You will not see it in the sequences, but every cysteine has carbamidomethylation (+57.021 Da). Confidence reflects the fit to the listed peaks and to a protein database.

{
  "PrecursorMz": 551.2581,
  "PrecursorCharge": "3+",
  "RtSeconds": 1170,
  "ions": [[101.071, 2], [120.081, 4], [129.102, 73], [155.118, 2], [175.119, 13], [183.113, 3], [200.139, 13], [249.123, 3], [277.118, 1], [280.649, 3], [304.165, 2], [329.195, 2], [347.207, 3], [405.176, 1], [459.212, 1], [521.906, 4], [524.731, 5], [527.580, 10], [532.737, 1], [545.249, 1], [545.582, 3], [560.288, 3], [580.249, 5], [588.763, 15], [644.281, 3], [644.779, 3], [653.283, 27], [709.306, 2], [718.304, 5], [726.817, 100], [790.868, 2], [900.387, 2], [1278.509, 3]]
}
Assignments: 175.119 (y1 +R), 560.288 (y4 +RND), 280.649 (y4 2+), 459.212 (y7 2+ +NQD), 524.731 (y8 2+ +M), 588.763 (y9 2+ +Q), 653.283 (y10 2+ +E), 726.817 (y11 2+ +F), 790.868 (y12 2+ +K), 527.580 (y12 3+), 200.139 (b2 +AK), 347.207 (b3 +F), 900.387 (y7-NH3), 580.249 (y9-NH3 2+), 644.281 (y10-H2O 2+), 718.304 (y11-NH3 2+), 183.113 (b2-NH3), 329.195 (b3-H2O), 545.249 (precursor-H2O 3+), 545.582 (precursor-NH3 3+), 249.123 (int FE-CO), 277.118 (int FE), 405.176 (int FEQ), 101.071 (immonium Q), 120.081 (immonium F), 644.779 (y10-H2O 2+ isotope)
Suggested sequence: AKFEQMNQDRNDR (prob. 99%)
Monoisotopic mass: 1650.7533 Da; Error: -0.5 ppm; Source protein: Polyadenylate-binding protein (BN1205_065695, A0A125YFB9); Organism: Toxoplasma gondii; Observed mass: 1650.752 Da

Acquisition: Taxon: Toxoplasma gondii RH. Recorded for this sample: strain: RH Δku80 TATi; material: tachyzoites; treatment: biotin; dose: 150 µM; time: 24 h; medium: ED1 medium in human foreskin fibroblasts; extract: streptavidin pulldown. Peptides were generated by digestion with trypsin. What were the spectra measured on? Q Exactive.